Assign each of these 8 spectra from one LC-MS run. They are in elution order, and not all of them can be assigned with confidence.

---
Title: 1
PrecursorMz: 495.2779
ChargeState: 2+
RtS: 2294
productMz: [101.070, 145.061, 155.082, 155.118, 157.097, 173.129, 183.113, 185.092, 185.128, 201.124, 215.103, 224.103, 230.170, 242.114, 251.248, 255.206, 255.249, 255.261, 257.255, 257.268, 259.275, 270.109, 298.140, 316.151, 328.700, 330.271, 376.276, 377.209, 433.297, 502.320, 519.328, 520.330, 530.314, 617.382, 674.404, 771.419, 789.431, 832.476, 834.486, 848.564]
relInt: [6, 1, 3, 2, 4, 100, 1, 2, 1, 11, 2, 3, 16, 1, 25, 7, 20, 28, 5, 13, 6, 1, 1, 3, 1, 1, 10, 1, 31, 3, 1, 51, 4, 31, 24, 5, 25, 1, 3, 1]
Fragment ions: 376.276 y1 +K[TMT6plex]; 433.297 y2 +G; 185.092 b2 +[Acetyl]-AA; 157.097 a2; 230.170 tag ion
Possible identities: {"[Acetyl]-AASGEVGK[TMT6plex]": "45%"}

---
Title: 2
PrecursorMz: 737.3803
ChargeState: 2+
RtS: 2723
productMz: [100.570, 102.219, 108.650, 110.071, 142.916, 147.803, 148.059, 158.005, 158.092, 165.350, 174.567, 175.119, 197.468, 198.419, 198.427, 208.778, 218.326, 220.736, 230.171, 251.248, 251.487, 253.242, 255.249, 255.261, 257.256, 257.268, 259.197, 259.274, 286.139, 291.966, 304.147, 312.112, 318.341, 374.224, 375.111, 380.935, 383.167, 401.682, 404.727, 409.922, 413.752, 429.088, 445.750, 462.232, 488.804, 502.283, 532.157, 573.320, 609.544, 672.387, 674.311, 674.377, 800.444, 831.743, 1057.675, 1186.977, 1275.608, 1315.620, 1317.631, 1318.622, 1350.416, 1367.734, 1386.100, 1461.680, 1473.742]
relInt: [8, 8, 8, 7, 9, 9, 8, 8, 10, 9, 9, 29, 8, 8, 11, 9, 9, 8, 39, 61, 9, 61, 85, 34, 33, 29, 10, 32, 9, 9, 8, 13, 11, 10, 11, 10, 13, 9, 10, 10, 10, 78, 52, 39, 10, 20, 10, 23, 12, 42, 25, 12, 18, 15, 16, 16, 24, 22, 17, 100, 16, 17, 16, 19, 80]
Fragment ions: 175.119 y1 +R; 462.232 y4 +ETG; 674.311 y6 +PD; 374.224 b2 +[TMT6plex]-GS; 502.283 b3 +Q; 573.320 b4 +A; 672.387 b5 +V; 800.444 b6 +Q; 158.092 y1-NH3; 259.197 a1; 1473.742 prec; 230.171 tag ion
Possible identities: {"[TMT6plex]-GSQAVQPDETGR": "90%"}
Monoisotopic mass: 1472.7422 Da

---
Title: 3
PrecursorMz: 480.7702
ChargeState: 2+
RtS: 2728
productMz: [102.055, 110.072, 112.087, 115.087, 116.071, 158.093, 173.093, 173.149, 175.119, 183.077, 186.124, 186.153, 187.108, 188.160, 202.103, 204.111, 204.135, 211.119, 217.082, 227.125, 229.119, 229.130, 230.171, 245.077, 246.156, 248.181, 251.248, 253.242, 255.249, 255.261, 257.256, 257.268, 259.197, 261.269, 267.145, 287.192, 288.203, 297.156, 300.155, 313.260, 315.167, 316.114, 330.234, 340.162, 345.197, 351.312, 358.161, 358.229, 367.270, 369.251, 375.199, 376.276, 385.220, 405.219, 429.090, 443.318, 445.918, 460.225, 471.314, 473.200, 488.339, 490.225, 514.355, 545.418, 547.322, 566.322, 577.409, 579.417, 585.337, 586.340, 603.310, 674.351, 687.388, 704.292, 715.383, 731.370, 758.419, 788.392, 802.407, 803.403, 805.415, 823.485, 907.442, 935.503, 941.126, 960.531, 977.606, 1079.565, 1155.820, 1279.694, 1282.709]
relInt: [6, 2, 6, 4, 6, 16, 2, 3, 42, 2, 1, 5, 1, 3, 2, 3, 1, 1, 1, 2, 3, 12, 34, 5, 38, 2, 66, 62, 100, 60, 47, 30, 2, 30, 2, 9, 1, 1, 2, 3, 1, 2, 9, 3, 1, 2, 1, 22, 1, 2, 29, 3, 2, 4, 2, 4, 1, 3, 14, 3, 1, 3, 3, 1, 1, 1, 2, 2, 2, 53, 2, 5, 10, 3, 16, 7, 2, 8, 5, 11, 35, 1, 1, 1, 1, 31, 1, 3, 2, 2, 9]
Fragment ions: 175.119 y1 +R; 246.156 y2 +A; 375.199 y3 +E; 490.225 y4 +D; 603.310 y5 +I; 674.351 y6 +A; 287.192 b1 +[TMT6plex]-G; 358.229 b2 +A; 471.314 b3 +I; 586.340 b4 +D; 715.383 b5 +E; 158.093 y1-NH3; 229.130 y2-NH3; 473.200 y4-NH3; 259.197 a1; 330.234 a2; 443.318 a3; 687.388 a5; 960.531 prec; 300.155 int(AID); 316.114 int(DEA); 358.161 int(IDE); 102.055 E immonium; 112.087 R-NH3 immonium; 230.171 tag ion
Possible identities: {"[TMT6plex]-GAIDEAR": "90%"}
Monoisotopic mass: 959.5239 Da
Protein match: Probable serine carboxypeptidase CPVL (A0A3Q2E5B4)
Taxon: Cyprinodon variegatus

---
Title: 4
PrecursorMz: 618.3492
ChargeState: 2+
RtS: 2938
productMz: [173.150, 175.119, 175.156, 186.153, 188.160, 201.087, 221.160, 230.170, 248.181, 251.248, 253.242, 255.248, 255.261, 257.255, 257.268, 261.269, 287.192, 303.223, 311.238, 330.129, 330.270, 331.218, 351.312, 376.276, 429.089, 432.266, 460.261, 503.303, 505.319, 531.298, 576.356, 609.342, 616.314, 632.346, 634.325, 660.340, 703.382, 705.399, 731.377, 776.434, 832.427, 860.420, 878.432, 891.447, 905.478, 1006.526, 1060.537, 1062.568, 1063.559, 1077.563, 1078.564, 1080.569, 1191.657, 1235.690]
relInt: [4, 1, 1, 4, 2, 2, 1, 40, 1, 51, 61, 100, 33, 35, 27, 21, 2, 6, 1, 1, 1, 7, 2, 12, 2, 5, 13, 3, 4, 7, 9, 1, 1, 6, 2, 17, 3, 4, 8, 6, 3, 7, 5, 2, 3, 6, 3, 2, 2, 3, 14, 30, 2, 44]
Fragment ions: 376.276 y1 +K[TMT6plex]; 505.319 y2 +E; 576.356 y3 +A; 705.399 y4 +E; 776.434 y5 +A; 905.478 y6 +E; 331.218 b1 +[TMT6plex]-T; 460.261 b2 +E; 531.298 b3 +A; 660.340 b4 +E; 731.377 b5 +A; 860.420 b6 +E; 303.223 a1; 432.266 a2; 503.303 a3; 632.346 a4; 703.382 a5; 832.427 a6; 609.342 prec-H2O²⁺; 1235.690 prec; 230.170 tag ion
Possible identities: {"[TMT6plex]-TEAEAEK[TMT6plex]": "90%"}
Monoisotopic mass: 1234.6811 Da
Protein match: Nucleolin (A0A3Q2CX89)
Taxon: Cyprinodon variegatus

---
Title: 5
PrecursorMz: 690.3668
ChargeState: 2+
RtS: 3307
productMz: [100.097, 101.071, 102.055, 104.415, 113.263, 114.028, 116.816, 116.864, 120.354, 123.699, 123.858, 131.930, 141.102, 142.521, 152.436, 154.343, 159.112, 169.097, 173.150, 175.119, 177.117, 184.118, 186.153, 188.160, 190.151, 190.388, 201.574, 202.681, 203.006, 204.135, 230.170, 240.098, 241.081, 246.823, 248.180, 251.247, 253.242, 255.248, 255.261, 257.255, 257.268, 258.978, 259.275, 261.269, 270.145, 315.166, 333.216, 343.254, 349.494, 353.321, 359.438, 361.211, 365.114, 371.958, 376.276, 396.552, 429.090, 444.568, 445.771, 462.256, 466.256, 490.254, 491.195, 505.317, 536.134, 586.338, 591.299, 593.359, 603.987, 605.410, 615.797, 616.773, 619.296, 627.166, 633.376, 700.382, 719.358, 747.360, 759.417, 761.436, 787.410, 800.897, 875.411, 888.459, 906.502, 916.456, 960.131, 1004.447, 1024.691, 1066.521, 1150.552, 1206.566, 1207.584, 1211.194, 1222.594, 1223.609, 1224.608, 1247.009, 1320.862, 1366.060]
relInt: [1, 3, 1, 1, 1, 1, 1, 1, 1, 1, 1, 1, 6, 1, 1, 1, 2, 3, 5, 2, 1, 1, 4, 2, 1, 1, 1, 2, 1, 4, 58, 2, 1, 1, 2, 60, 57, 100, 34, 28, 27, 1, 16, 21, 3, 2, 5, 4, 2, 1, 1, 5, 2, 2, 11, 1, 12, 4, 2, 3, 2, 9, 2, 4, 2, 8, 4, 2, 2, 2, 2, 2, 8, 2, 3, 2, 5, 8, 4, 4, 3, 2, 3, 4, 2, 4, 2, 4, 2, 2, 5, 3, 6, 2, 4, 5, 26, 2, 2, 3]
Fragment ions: 376.276 y1 +K[TMT6plex]; 505.317 y2 +E; 633.376 y3 +Q; 761.436 y4 +Q; 361.211 b1 +[TMT6plex]-M; 490.254 b2 +E; 619.296 b3 +E; 747.360 b4 +Q; 875.411 b5 +Q; 1004.447 b6 +E; 333.216 a1; 462.256 a2; 591.299 a3; 719.358 a4; 101.071 Q immonium; 102.055 E immonium; 230.170 tag ion
Possible identities: {"[TMT6plex]-MEEQQEK[TMT6plex]": "65%"}

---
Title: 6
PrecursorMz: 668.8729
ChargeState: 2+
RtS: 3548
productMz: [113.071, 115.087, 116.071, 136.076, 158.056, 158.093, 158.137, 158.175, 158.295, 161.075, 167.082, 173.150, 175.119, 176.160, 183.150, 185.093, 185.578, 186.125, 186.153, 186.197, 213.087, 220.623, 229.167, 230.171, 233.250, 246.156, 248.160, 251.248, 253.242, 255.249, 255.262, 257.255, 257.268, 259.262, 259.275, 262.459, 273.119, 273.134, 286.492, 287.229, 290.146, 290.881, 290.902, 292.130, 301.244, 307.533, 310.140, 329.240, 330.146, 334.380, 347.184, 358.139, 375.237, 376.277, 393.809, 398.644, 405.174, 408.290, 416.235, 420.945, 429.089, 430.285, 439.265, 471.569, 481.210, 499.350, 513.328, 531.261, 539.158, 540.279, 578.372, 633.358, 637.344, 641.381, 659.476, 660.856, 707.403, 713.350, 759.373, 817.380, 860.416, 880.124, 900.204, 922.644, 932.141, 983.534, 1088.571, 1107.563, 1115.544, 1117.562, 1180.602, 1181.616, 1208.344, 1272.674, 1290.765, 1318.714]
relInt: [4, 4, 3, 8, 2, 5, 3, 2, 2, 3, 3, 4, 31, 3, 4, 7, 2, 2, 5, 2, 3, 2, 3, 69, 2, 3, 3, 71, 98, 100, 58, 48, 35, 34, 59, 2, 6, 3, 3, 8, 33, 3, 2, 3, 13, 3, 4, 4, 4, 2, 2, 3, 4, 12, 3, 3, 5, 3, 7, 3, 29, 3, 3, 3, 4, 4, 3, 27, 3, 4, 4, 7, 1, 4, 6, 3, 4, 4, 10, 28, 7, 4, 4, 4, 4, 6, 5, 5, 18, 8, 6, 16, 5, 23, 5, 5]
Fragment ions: 376.277 y1 +K[TMT6plex]; 578.372 y3 +TT; 416.235 b2 +[TMT6plex]-GE; 531.261 b3 +D; 759.373 b5 +VE; 860.416 b6 +T; 230.171 tag ion
Possible identities: {"[TMT6plex]-GEDVETTK[TMT6plex]": "55%"}

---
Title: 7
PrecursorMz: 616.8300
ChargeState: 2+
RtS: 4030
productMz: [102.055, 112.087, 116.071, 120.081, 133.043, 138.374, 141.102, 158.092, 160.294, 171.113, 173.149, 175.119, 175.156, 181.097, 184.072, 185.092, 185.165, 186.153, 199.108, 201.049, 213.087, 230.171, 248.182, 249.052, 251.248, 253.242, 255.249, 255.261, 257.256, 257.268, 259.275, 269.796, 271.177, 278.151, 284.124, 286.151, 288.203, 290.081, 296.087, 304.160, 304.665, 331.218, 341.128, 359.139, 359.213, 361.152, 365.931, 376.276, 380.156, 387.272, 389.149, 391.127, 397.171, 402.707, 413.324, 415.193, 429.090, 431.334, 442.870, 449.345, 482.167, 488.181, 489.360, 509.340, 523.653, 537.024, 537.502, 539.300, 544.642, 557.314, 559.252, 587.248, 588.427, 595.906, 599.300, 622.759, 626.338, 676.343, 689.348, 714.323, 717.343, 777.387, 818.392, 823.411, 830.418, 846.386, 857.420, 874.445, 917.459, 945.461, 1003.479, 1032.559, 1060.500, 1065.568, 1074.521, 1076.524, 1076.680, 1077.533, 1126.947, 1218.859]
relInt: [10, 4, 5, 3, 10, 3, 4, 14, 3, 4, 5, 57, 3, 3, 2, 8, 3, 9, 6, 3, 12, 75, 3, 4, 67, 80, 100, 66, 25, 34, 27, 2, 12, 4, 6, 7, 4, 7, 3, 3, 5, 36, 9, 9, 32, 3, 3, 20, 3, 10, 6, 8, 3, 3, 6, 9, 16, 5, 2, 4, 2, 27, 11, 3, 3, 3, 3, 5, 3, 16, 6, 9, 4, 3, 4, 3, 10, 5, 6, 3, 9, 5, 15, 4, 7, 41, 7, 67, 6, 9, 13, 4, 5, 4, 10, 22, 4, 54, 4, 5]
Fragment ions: 175.119 y1 +R; 288.203 y2 +I; 387.272 y3 +V; 676.343 y5 +C[Carbamidomethyl]E; 777.387 y6 +T; 874.445 y7 +P; 359.213 b1 +[TMT6plex]-E; 557.314 b3 +PT; 717.343 b4 +C[Carbamidomethyl]; 846.386 b5 +E; 945.461 b6 +V; 158.092 y1-NH3; 271.177 y2-NH3; 857.420 y7-NH3; 539.300 b3-H2O; 331.218 a1; 689.348 a4; 818.392 a5; 917.459 a6; 341.128 int(PTC[Carbamidomethyl]-H2O); 359.139 int(PTC[Carbamidomethyl]); 389.149 int(C[Carbamidomethyl]EV); 391.127 int(TC[Carbamidomethyl]E); 488.181 int(PTC[Carbamidomethyl]E); 587.248 int(PTC[Carbamidomethyl]EV); 102.055 E immonium; 112.087 R-NH3 immonium; 133.043 C(cam) immonium; 230.171 tag ion
Possible identities: {"[TMT6plex]-EPTC[Carbamidomethyl]EVIR": "95%"}
Monoisotopic mass: 1231.6434 Da

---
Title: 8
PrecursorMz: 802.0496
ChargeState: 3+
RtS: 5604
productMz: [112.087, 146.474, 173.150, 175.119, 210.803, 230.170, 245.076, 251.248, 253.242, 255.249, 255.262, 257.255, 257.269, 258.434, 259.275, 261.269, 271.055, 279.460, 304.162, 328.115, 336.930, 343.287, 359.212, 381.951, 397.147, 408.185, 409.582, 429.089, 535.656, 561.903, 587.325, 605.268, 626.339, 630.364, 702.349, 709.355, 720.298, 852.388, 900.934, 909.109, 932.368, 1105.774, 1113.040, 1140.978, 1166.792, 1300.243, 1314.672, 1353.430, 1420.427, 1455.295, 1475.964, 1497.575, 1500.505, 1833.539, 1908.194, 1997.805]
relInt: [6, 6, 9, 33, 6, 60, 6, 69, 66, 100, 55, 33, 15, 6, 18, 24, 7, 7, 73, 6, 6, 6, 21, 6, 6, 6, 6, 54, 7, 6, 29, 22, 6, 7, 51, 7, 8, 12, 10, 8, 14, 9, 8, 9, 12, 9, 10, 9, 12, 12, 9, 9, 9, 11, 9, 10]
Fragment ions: 175.119 y1 +R; 304.162 y2 +E; 605.268 y4 +WD; 720.298 y5 +D; 932.368 y7 +PD; 359.212 b1 +[TMT6plex]-E; 587.325 b3 +ID; 702.349 b4 +D; 328.115 int(DDP); 112.087 R-NH3 immonium; 230.170 tag ion
Possible identities: {"[TMT6plex]-EIDDPNDSK[TMT6plex]PDDWDER": "98%"}
Monoisotopic mass: 2403.1232 Da
Protein match: Calmegin (A0A3Q2C6G2)
Taxon: Cyprinodon variegatus

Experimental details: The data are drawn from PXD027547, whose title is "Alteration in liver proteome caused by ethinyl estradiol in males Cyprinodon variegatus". Sample species: Cyprinodon variegatus. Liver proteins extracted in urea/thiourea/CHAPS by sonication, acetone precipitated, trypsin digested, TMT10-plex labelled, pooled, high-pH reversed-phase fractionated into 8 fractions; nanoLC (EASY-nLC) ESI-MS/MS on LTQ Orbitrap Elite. Sample conditions: run type: fraction series; material: liver; sex: male; TMT mix: 5 ethinyl estradiol 100 ng/L pools and 5 solvent control (DMSO) pools; time: 7 days exposure. The peptides result from digestion with trypsin. Instrument | LTQ Orbitrap Elite.